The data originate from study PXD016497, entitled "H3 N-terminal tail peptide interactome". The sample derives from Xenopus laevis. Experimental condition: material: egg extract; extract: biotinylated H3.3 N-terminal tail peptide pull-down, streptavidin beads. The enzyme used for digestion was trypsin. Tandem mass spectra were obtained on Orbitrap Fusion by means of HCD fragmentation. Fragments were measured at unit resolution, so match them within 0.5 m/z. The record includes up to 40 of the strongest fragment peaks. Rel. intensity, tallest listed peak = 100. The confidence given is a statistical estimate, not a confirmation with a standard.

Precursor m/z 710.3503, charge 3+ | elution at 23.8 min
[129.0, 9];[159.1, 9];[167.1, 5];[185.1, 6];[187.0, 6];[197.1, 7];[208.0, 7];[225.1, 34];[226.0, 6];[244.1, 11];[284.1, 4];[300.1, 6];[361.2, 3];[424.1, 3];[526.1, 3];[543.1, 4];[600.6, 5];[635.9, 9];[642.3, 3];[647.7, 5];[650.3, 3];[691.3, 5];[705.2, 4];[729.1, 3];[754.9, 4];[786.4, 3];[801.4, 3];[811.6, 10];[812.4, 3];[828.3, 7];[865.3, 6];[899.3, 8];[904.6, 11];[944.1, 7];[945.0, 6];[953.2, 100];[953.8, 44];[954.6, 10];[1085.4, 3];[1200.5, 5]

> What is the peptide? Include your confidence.
SHPSVIQSNESEEVRQFR [secure]

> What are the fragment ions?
[(953.2, "y16++"), (225.1, "b2+"), (904.6, "y15++ or b16++"), (811.6, "y13++"), (635.9, "y16+++"), (944.1, "y16-H2O++"), (197.1, "a2+"), (754.9, "y12++"), (705.2, "y5+")]

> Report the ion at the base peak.
The peak at m/z 953.2 is y16++: the last 16 residues (PSVIQSNESEEVRQFR), charge 2+.